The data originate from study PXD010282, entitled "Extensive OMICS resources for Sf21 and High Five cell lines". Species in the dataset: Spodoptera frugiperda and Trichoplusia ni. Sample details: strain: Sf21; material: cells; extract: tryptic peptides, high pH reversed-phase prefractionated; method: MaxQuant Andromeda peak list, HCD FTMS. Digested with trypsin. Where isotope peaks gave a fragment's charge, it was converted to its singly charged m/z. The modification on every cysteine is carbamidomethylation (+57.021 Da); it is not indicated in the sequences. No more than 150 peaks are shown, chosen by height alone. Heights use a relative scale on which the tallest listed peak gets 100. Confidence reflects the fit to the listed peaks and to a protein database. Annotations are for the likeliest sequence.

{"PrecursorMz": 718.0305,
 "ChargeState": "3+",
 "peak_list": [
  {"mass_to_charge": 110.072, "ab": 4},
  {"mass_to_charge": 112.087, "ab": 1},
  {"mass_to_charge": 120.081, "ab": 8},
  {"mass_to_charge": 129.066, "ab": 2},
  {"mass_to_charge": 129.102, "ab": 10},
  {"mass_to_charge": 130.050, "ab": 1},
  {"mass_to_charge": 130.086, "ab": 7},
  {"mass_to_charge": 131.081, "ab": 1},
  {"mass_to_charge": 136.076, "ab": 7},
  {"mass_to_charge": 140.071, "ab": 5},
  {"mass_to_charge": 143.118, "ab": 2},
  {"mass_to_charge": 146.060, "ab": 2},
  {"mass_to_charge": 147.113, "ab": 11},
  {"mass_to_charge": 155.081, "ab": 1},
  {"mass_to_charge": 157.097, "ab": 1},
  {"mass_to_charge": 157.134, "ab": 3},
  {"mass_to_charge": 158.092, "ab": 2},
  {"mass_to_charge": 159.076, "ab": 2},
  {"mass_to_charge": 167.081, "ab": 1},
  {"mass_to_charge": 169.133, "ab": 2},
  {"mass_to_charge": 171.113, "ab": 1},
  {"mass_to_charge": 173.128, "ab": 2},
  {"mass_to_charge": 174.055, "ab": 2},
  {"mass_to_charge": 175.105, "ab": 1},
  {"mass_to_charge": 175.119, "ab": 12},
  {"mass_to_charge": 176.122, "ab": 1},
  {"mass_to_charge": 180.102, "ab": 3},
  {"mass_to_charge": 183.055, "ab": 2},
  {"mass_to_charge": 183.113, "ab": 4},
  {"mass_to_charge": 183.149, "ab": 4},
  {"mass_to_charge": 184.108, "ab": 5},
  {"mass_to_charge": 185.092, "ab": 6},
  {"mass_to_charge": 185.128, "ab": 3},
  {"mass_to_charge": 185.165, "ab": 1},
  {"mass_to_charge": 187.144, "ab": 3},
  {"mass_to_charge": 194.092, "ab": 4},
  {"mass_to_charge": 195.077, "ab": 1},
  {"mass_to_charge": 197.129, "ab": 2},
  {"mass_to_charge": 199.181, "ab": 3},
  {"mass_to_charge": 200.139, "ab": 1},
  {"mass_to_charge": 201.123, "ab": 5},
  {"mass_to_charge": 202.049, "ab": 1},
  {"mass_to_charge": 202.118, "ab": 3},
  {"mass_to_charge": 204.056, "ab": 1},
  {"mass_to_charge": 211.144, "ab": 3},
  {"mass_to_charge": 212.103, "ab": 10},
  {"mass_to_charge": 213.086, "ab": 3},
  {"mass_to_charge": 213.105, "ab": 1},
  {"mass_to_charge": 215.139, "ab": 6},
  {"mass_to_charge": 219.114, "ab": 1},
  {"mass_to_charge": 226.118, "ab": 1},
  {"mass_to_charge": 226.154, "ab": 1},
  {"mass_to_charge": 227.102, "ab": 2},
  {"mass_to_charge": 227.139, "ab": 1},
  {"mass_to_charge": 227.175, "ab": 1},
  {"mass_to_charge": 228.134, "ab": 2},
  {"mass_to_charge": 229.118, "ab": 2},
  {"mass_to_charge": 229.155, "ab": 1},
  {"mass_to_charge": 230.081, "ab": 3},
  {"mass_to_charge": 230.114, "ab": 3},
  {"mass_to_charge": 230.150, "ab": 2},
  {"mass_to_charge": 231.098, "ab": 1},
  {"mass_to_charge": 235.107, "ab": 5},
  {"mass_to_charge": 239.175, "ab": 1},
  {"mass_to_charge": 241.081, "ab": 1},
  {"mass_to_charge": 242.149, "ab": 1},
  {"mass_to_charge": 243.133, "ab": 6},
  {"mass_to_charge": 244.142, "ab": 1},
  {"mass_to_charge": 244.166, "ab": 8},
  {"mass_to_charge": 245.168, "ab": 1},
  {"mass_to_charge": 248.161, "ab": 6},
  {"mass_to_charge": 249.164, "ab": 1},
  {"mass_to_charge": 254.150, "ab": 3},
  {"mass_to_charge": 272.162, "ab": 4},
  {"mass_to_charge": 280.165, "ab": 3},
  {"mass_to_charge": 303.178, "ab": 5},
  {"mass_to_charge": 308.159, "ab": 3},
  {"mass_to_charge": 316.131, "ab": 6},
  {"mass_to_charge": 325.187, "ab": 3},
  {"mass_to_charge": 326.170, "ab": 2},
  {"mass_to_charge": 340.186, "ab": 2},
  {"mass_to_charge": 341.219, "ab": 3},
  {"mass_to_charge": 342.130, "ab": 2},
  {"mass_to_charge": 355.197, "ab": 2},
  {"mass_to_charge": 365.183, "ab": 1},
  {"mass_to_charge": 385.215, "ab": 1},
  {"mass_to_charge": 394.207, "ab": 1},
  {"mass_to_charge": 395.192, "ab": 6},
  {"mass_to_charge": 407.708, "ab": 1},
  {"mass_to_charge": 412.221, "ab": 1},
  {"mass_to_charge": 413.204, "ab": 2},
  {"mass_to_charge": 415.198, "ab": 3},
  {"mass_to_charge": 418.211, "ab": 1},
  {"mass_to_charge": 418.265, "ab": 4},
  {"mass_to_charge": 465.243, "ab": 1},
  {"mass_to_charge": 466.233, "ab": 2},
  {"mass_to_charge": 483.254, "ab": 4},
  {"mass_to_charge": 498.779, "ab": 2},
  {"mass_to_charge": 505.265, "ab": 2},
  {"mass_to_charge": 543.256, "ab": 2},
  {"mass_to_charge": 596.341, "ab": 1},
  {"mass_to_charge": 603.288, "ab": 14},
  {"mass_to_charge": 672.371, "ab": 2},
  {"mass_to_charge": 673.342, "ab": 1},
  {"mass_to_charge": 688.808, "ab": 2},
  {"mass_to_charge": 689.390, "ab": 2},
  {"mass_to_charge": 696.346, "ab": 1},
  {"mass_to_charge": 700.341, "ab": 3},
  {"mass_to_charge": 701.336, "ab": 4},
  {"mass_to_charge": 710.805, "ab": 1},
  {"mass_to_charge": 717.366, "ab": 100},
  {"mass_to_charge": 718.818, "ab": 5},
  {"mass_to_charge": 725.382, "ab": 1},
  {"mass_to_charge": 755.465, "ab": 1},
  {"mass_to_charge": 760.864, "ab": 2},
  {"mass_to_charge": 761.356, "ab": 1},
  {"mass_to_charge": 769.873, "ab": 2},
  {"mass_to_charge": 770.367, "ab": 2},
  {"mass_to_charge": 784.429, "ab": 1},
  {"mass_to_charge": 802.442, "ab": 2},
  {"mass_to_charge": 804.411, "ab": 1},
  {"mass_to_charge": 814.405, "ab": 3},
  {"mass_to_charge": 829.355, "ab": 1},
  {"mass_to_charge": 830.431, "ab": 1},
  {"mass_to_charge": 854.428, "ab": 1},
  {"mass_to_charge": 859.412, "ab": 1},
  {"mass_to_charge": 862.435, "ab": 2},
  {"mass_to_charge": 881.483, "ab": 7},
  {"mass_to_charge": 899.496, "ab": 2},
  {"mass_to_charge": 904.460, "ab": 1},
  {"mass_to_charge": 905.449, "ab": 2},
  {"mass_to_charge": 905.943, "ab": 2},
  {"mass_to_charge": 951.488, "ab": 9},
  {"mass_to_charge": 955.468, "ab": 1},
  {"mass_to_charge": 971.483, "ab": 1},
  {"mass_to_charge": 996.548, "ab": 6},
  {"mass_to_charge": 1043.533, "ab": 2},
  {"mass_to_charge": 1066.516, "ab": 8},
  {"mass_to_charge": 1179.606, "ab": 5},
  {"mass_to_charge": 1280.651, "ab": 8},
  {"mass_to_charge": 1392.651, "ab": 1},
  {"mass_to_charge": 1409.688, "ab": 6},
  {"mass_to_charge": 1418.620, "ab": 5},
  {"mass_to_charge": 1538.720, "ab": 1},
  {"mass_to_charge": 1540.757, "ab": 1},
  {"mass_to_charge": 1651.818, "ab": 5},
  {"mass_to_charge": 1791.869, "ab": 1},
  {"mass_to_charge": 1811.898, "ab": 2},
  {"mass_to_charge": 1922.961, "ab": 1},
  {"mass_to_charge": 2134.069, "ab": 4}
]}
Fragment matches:
y1	147.113
y2	248.161
y4	418.265
y6	689.390
y7	804.411
y8	951.488
y9	1066.516
y10	1179.606
y11	1280.651
y12	1409.688
y13	1538.720
y13++	769.873
y14	1651.818
y16++	905.449
y17	1922.961
b2	230.114
y1-H2O	129.102
y1-NH3	130.086
y2-H2O	230.150
y4-NH3++	201.123
y6-NH3	672.371
y7-NH3++	394.207
y12-NH3	1392.651
y12-H2O++	696.346
y13-H2O++	760.864
y13-NH3++	761.356
b2-H2O	212.103
b2-NH3	213.086
b3-H2O	325.187
b3-NH3	326.170
b4-H2O	412.221
b4-NH3	413.204
b5-H2O	483.254
b6-H2O	596.341
b7-H2O	725.382
b8-H2O	854.428
b9-H2O	955.468
b15-NH3++	859.412
a2	202.118
ISA-H2O internal	254.150
ISA internal	272.162
Imm-R-NH3	112.087
Imm-F	120.081
b2-H2O M+1	213.105
y2 M+1	249.164
y16++ M+1	905.943
Proposed peptide: QTISALEETLDFDRDGLTK - confident
PTMs: none
Formula: C92H150N24O35
Error: +0.1 ppm
Share of listed intensity explained: 30%
Bonds covered: 14 of 18